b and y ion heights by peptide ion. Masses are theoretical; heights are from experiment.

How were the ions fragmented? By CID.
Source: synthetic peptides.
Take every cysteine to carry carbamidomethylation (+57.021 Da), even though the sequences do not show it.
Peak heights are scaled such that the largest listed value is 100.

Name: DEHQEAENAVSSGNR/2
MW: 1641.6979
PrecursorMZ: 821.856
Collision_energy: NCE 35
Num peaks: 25
346.183 6 y3
382.136 12 b3
433.215 11 y4
502.741 2 y10^2
510.194 19 b4
520.247 66 y5
619.316 24 y6
631.292 3 y12^2
639.237 26 b5
690.353 20 y7
699.821 100 y13^2
710.274 19 b6
764.343 48 y14^2
804.396 54 y8
839.317 15 b7
933.438 28 y9
953.360 10 b8
1004.476 51 y10
1024.397 22 b9
1123.465 40 b10
1133.518 49 y11
1210.497 7 b11
1261.577 34 y12
1297.529 1 b12
1468.594 2 b14

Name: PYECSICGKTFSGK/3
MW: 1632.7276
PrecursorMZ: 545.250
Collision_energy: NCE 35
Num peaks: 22
204.134 1 y2
261.123 12 b2
291.166 3 y3
362.703 3 y7^2
390.166 7 b3
438.235 3 y4
442.718 15 y8^2
499.260 3 y9^2
539.282 13 y5
550.197 2 b4
622.792 33 y11^2
637.229 7 b5
667.377 2 y6
687.313 100 y12^2
724.399 13 y7
744.318 2 b13^2
750.313 4 b6
768.845 76 y13^2
884.429 16 y8
910.343 1 b7
997.514 2 y9
1084.546 2 y10

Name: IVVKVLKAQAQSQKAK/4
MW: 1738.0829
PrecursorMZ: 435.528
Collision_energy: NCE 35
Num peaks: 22
213.160 7 b2
320.514 2 y9^3
327.227 1 b9^3
346.245 1 y3
380.719 2 y7^2
393.592 2 b11^3
400.907 1 y11^3
422.603 2 b12^3
426.307 5 b8^2
465.289 1 b13^3
476.628 14 y13^3
480.267 7 y9^2
509.651 100 y14^3
525.855 2 b10^2
531.666 3 b15^3
542.674 44 y15^3
544.315 6 y10^2
561.336 5 y5
600.857 6 y11^2
650.391 31 y12^2
652.476 2 b6
714.438 6 y13^2

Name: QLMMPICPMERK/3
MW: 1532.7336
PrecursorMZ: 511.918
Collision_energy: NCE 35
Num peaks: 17
242.150 4 b2
303.214 10 y2
330.679 29 y5^2
373.190 4 b3
410.694 28 y6^2
432.257 9 y3
467.236 6 y7^2
504.231 16 b4
515.762 16 y8^2
563.297 4 y4
581.282 40 y9^2
646.803 71 y10^2
660.350 100 y5
694.321 6 b11^2
703.345 4 y11^2
714.368 1 b6
820.380 31 y6

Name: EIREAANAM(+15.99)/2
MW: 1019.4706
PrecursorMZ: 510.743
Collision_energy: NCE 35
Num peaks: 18
166.053 29 y1
237.090 26 y2
243.134 3 b2
351.133 15 y3
389.679 3 y7^2
392.701 1 b7^2
399.235 6 b3
422.170 9 y4
428.220 9 b8^2
446.221 4 y8^2
493.208 100 y5
528.278 4 b4
599.315 9 b5
622.250 4 y6
670.352 16 b6
778.351 8 y7
784.395 26 b7
855.432 45 b8

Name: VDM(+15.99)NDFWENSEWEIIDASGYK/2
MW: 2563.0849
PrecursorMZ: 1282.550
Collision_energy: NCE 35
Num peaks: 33
362.138 2 b3
367.198 3 y3
454.230 18 y4
476.181 5 b4
525.267 25 y5
591.208 10 b5
640.294 74 y6
738.276 14 b6
753.378 73 y7
756.354 2 y13^2
866.462 64 y8
924.356 22 b7
987.449 7 y16^2
995.504 72 y9
1044.963 2 y17^2
1053.398 24 b8
1101.984 6 y18^2
1167.441 37 b9
1175.502 32 y19^2
1181.584 78 y10
1233.016 7 y20^2
1254.473 21 b10
1310.626 25 y11
1383.516 16 b11
1397.658 63 y12
1511.701 100 y13
1569.595 21 b12
1640.744 94 y14
1698.638 15 b13
1811.722 26 b14
1826.823 74 y15
1924.806 41 b15
1973.892 28 y16

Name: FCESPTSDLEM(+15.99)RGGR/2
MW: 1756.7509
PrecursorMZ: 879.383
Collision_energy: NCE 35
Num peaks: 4
592.298 20 y5
661.312 80 y12^2
834.425 100 y7
924.340 40 b8

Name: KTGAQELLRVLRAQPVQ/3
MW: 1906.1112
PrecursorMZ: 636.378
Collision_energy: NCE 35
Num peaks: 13
343.198 1 y3
548.827 1 b10^2
615.310 2 b6
646.912 5 y11^2
711.433 1 y12^2
718.938 1 b13^2
775.462 5 y13^2
782.968 4 b14^2
811.478 3 y7
831.494 1 b15^2
839.492 43 y15^2
881.028 30 b16^2
890.015 100 y16^2

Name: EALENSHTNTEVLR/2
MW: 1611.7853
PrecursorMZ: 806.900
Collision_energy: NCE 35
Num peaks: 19
288.203 8 y2
387.271 23 y3
516.314 15 y4
585.797 31 y10^2
617.362 23 y5
650.318 31 y11^2
706.860 62 y12^2
731.405 46 y6
742.379 46 y13^2
781.348 23 b7
832.452 100 y7
882.395 15 b8
969.511 77 y8
1056.543 54 y9
1170.586 46 y10
1226.528 15 b11
1299.629 15 y11
1325.597 8 b12
1438.681 15 b13